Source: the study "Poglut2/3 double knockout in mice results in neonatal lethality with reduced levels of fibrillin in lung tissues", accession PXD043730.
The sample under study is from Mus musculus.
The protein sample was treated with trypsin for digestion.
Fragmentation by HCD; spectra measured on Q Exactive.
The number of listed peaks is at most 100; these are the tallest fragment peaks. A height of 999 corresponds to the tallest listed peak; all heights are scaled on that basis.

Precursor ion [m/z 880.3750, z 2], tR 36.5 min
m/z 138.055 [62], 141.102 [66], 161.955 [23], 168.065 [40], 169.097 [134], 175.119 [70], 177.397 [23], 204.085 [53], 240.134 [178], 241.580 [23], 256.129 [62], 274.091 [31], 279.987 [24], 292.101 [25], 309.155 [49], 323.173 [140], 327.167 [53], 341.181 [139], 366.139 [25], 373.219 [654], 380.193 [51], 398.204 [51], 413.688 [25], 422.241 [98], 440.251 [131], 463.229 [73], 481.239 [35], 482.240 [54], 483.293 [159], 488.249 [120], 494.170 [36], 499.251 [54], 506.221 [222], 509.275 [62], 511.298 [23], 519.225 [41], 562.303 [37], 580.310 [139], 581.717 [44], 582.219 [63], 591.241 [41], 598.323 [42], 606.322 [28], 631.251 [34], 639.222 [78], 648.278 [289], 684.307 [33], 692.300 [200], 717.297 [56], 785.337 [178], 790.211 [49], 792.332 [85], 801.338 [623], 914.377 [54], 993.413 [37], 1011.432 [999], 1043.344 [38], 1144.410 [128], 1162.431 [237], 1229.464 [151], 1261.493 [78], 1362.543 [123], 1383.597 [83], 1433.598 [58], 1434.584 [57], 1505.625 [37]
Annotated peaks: 175.119 y1 +R | 373.219 y3 +PT | 488.249 y4 +D | 648.278 y5 +C(+57.02) | 785.337 y6 +H | 914.377 y7 +E | 1011.432 y8 +P | 506.221 y8(2+) | 1162.431 y9 +C(+47.98) | 581.717 y9(2+) | 1261.493 y10 +V | 631.251 y10(2+) | 1362.543 y11 +T | 717.297 y12(2+) +A | 801.338 y14(2+) +PA | 256.129 b3 +SAP | 327.167 b4 +A | 398.204 b5 +A | 499.251 b6 +T | 598.323 b7 +V | 993.413 y8-18 | 1144.410 y9-18 | 792.332 y14-18(2+) | 309.155 b4-18 | 380.193 b5-18 | 481.239 b6-18 | 580.310 b7-18 | 141.102 AP-28 internal | 169.097 AP internal | 240.134 APA internal | 341.181 PAAT internal | 440.251 PAATV internal | 591.241 PAATVC(+47.98) internal | 639.222 PEHC(+57.02)D internal
Top hit: SAPAATVC(+47.98)PEHC(+57.02)DPTR
ID confidence: 90%
Modifications: trioxidation on C8 and carbamidomethylation on C12; Chemical formula: C69H110N22O28S2; Theoretical neutral mass: 1758.7301 Da; Mass error: +3.0 ppm; Backbone bonds with an ion: 13 of 15; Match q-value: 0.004; Protein: Serine protease HTRA1 (Htra1, Q9R118); Residues the ladder does not order: S1-A2, P14-T15